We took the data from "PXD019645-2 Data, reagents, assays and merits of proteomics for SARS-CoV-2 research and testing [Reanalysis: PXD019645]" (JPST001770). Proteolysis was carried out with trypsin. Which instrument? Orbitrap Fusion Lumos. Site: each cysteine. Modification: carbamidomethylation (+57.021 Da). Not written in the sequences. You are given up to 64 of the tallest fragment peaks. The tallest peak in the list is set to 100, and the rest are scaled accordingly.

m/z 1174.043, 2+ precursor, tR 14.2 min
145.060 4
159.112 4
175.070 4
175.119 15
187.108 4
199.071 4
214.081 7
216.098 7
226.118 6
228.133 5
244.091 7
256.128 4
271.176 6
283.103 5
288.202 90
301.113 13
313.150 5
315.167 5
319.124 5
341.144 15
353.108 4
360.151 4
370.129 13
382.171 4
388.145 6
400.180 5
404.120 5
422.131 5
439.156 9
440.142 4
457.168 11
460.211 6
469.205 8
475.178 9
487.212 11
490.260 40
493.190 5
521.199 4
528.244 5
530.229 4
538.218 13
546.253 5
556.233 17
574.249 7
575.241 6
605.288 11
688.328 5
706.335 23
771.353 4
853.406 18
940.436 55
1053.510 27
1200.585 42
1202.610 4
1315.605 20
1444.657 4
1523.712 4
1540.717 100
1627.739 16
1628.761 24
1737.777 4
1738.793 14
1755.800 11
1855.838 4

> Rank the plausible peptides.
{"SSSGSSVQSPQDFLSFTDSDLR": 0.99}

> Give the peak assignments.
175.119: y1
288.202: y2
490.260: y4
605.288: y5
706.335: y6
853.406: y7
940.436: y8
1053.510: y9
1200.585: y10
1315.605: y11
1540.717: y13
1627.739: y14
1755.800: y15
175.070: b2
319.124: b4
493.190: b6
271.176: y2-NH3
688.328: y6-H2O
1523.712: y13-NH3
1737.777: y15-H2O
1738.793: y15-NH3
244.091: b3-H2O
301.113: b4-H2O
388.145: b5-H2O
475.178: b6-H2O
574.249: b7-H2O
145.060: int(SG)
159.112: int(SV-CO)
187.108: int(SV)
216.098: int(QS)
226.118: int(PQ)
228.133: int(VQ)
313.150: int(QSP)
315.167: int(SVQ)
341.144: int(PQD)